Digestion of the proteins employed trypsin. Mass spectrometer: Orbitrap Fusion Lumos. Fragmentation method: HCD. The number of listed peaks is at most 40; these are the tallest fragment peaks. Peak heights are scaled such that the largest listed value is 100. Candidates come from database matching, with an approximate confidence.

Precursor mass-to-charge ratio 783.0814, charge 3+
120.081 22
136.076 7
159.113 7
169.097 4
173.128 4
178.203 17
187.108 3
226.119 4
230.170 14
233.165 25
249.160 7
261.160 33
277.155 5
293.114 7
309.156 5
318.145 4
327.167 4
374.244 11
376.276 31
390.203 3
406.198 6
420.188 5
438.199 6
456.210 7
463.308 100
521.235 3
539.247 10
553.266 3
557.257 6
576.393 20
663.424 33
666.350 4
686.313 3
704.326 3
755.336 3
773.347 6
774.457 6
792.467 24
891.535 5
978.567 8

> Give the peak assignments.
376.28 (y1 +K(tmt)), 463.31 (y2 +S), 576.39 (y3 +I), 663.42 (y4 +S), 792.47 (y5 +E), 891.54 (y6 +V), 978.57 (y7 +S), 261.16 (b2 +LF), 374.24 (b3 +L), 666.35 (b5 +YE), 774.46 (y5-18), 233.17 (a2), 159.11 (SV-28 internal), 169.10 (PA internal), 187.11 (SV internal), 226.12 (PAG internal), 249.16 (LY-28 internal), 277.16 (LY internal), 293.11 (YE internal), 327.17 (PAGT internal), 406.20 (LYE internal), 456.21 (PAGTE internal), 553.27 (FLYE internal), 557.26 (PAGTET internal), 120.08 (immonium F), 136.08 (immonium Y), 230.17 (intact tag)

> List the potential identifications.
LFLYEPAGTETFSVESISK(tmt)
Confidence: near certain
Other candidates: none in contention

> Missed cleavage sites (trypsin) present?
No.